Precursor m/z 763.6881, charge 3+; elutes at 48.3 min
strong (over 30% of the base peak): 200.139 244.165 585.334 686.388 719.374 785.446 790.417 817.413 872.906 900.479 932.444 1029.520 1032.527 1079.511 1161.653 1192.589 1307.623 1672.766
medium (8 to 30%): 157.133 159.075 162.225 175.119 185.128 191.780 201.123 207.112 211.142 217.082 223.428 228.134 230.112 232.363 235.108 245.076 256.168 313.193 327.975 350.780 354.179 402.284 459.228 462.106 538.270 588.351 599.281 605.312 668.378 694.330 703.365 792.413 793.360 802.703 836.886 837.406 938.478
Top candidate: GTTGTQASFMDLFDNDADKVR
Match confidence: confident
Could also be: n/a
PTMs: none
Molecular formula: C96H149N27O36S
Theoretical neutral mass: 2288.0379 Da
Precursor error: +2.0 ppm
Cleavages seen: 12 of 20
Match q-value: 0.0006
Source protein: Adenylosuccinate lyase (purB, E6MGQ6)
Identified fragments: y1 175.12, y3 402.28, y5 588.35, y6 703.37, y7 817.41, y8 932.44, y9 1079.51, y10 1192.59, y11 1307.62, y13++ 793.36, y14 1672.77, y14++ 836.89, b2 159.08, b7-H2O 599.28

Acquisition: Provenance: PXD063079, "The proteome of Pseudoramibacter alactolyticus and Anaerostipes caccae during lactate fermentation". The study covers Anaerostipes caccae and Pseudoramibacter alactolyticus. Sample conditions: material: cells; time: mid-exponential phase. Digestion was done with trypsin. For these measurements the instrument was Q Exactive and fragmentation was done by HCD.